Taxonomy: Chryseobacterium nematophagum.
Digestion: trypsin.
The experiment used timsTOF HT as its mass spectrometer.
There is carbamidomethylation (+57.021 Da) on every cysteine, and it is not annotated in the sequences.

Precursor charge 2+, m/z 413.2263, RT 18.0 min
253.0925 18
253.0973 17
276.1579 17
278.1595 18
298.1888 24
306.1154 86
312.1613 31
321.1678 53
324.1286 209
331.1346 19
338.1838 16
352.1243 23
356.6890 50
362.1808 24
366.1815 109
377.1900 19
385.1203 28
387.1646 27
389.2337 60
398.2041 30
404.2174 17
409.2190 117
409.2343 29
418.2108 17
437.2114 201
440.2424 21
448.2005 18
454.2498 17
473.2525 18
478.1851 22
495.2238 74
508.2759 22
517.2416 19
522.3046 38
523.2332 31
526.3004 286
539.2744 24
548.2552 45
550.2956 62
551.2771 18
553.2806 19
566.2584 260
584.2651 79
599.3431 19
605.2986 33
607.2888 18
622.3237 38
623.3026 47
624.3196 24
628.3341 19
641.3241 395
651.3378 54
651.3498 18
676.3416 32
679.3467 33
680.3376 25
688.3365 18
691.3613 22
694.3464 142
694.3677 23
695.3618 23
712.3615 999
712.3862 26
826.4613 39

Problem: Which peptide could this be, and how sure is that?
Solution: IADHLQ[Deamidated]K, 95%

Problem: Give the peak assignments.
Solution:
- DH internal, 253.0925
- y2, 276.1579
- y5-H2O²⁺, 312.1613
- y5²⁺, 321.1678
- ADH internal, 324.1286
- y6²⁺, 356.6890
- y3, 389.2337
- prec-H2O²⁺, 404.2174
- a4, 409.2190
- b4, 437.2114
- DHLQ[Deamidated] internal, 495.2238
- a5, 522.3046
- y4, 526.3004
- b5, 550.2956
- y5-H2O, 623.3026
- y5, 641.3241
- a6, 651.3498
- b6, 679.3467
- y6-H2O, 694.3464
- y6, 712.3615

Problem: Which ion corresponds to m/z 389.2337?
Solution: The peak at m/z 389.2337 comes from y3, that is, the last 3 residues (LQK), charge 1+.